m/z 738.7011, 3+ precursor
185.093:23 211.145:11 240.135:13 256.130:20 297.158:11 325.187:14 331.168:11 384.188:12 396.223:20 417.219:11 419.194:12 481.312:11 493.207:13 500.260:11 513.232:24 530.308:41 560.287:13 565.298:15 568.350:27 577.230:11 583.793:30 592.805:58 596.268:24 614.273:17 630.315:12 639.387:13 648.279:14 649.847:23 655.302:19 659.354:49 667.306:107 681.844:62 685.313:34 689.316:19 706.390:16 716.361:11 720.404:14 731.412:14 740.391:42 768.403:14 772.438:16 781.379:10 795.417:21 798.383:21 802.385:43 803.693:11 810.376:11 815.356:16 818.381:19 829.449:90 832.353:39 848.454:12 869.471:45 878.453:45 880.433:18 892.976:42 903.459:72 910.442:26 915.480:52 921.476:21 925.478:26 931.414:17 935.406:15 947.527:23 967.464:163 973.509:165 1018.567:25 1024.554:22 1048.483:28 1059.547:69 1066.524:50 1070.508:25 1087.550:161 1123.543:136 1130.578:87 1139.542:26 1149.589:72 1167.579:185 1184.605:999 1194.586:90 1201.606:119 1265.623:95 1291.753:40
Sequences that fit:
#1 [Acetyl]-AAAQETAM[Oxidation]VVPNGSGLELQNR (0.99)
Modified residues: acetylation on the N-terminus and oxidation on M8
Formula: C91H152N28O34S
Monoisotopic mass: 2213.0746 Da
Precursor mass error: +3.1 ppm
Explained intensity: 51%
Species: Toxoplasma gondii
Observed mass: 2213.081 Da
Residues the ladder does not order: A1-A2, G13-S14, Q19-R21
Matched peaks: 185.093: b2; 256.130: b3; 384.188: b4; 417.219: y3; 419.194: int(TAM[Oxidation]V); 513.232: b5; 530.308: y4; 583.793: y11-H2O^2; 592.805: y11^2; 596.268: b6-H2O; 614.273: b6; 659.354: y5; 667.306: b7-H2O; 685.313: b7; 772.438: y6; 829.449: y7; 832.353: b8; 931.414: b9; 973.509: y9; 1087.550: y10; 1167.579: y11-NH3; 1184.605: y11

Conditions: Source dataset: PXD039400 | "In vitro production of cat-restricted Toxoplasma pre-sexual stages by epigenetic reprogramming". Species in the dataset: Homo sapiens and Toxoplasma gondii RH. Proteins were proteolysed with trypsin. Analysis was carried out on Q Exactive HF.